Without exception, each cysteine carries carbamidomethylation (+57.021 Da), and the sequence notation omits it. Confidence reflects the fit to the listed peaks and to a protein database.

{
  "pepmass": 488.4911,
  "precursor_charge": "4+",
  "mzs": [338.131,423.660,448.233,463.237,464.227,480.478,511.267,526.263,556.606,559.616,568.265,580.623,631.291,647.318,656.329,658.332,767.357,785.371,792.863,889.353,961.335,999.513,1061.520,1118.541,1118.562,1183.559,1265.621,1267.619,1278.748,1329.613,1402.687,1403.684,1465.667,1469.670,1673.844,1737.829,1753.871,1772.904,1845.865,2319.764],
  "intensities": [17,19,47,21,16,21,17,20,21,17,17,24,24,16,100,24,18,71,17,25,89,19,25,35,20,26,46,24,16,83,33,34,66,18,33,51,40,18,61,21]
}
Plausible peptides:
1. NVASLHFM[Oxidation]LHEAHCLR	0.90
Modifications: oxidation on M8
Formula: C84H131N27O23S2
Monoisotopic mass: 1949.9353 Da
Backbone bonds with an ion: 5 of 15
Species: Mus musculus
Precursor neutral mass: 1949.935 Da
What each peak is: 448.233: y3 | 568.265: y4-NH3 | 656.329: y5 | 767.357: y6-H2O | 785.371: y6 | 1265.621: y10-CH4SO | 1329.613: y10 | 1402.687: y11-CH4SO | 1403.684: y11-CH4SO isotope | 1737.829: y14 | 1772.904: y15-CH4SO

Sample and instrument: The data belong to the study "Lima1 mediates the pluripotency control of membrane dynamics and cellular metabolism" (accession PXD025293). The sample originates from Mus musculus. Sample conditions: treatment: proximity-dependent biotinylation of Lima1 interactors; extract: anti-biotin antibody enrichment of biotinylated peptides. Proteins were proteolysed with trypsin. Recorded on timsTOF Pro. Processing: isotope clusters collapsed and converted to charge 1; other peaks left as measured.